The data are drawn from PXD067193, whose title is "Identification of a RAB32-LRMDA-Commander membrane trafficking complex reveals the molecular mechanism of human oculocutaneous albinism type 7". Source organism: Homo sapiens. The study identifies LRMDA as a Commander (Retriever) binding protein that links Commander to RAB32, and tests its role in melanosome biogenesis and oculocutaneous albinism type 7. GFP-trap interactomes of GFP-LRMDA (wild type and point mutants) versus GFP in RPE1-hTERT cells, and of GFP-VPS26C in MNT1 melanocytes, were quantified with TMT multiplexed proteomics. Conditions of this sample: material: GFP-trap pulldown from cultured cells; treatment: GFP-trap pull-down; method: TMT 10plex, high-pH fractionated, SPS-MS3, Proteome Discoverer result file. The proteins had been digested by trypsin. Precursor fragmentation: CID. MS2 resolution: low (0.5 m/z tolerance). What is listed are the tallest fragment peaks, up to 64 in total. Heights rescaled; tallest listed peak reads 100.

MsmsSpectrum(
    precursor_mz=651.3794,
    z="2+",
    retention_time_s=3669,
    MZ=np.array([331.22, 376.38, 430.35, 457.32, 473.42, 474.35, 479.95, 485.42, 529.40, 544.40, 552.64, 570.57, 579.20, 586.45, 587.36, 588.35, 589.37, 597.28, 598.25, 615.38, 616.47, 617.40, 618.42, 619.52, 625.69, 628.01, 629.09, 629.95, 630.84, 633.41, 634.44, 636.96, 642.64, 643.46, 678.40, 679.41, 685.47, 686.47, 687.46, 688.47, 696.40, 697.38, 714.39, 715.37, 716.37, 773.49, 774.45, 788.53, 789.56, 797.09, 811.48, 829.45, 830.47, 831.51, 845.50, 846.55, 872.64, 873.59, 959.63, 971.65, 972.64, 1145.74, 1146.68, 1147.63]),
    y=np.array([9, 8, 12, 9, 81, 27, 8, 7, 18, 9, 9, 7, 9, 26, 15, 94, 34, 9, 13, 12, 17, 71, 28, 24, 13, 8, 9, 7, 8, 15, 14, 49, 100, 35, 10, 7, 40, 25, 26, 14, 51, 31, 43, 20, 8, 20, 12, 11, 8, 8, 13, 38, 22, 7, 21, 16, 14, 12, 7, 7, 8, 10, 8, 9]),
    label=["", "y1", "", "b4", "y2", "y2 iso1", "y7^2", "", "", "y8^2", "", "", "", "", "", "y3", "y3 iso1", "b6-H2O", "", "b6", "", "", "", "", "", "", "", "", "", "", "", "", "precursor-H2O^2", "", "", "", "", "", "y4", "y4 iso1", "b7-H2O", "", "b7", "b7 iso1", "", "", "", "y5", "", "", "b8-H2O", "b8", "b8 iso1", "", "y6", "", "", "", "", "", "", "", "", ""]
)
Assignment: LTELGTVDPK(tmt)
How sure: 99%
Could also be: -
Molecular formula: C55[13C]4H101N12[15N]O19
Precursor error: +0.1 ppm
Share of listed intensity explained: 49%
Protein: Ras GTPase-activating-like protein IQGAP1 (IQGAP1, P46940)
Neutral mass: 1300.744 Da